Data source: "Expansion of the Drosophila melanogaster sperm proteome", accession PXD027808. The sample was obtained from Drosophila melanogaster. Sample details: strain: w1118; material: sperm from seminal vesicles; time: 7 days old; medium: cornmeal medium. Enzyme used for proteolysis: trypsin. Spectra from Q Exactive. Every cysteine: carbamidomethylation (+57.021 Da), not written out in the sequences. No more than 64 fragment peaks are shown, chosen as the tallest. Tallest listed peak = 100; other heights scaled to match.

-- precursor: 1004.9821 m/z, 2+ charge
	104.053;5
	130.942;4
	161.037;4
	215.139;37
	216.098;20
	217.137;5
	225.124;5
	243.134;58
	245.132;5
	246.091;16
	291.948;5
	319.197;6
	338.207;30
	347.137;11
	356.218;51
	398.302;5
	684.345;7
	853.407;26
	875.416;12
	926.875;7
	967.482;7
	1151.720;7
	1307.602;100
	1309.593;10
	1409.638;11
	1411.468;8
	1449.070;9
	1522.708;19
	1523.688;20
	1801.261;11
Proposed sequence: EILMNTPDEINYEQTAK
Probability correct: 0.90
Other candidates: -
Modifications: none
Monoisotopic mass: 2007.9459 Da
Mass error: +1.9 ppm
Intensity explained: 79%
Backbone bonds with an ion: 6 of 16
Measured neutral mass: 2007.950 Da
Labelled peaks:
104.053	imm(M)
215.139	a2
216.098	NT internal
217.137	LM-28 internal
225.124	b2-18
243.134	b2
245.132	LM internal
246.091	MN internal
319.197	y3
338.207	b3-18
347.137	MNT internal
356.218	b3
684.345	b6-18
853.407	y7
875.416	y15-17^2
1307.602	y11
1522.708	y13